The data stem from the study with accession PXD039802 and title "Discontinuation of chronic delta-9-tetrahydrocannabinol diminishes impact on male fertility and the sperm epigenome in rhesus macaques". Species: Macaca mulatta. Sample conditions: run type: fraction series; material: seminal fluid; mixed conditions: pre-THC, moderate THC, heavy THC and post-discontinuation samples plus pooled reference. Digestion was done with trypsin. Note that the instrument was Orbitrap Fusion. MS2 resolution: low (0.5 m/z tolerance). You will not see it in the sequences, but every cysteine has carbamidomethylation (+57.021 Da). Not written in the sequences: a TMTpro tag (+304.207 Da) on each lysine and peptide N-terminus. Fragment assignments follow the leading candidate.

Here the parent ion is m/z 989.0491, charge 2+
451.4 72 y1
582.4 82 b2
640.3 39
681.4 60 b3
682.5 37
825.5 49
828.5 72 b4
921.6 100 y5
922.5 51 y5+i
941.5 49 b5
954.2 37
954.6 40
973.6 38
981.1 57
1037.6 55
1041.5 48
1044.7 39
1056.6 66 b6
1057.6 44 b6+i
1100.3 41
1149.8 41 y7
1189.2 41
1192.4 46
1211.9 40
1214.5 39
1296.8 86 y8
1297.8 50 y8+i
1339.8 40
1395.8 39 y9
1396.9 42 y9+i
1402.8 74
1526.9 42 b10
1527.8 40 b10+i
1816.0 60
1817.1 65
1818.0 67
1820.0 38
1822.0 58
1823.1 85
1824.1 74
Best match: NYVFIDENVQK - 99%
PTMs: only the fixed ones; Molecular formula: C78[13C]14H143N17[15N]4O26; Matched intensity: 44%; Backbone bonds with an ion: 6 of 10; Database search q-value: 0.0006; Protein: Ovostatin homolog 2-like (LOC722305, F6TLI5); Protein positions: 998-1008; Measured neutral mass: 1976.084 Da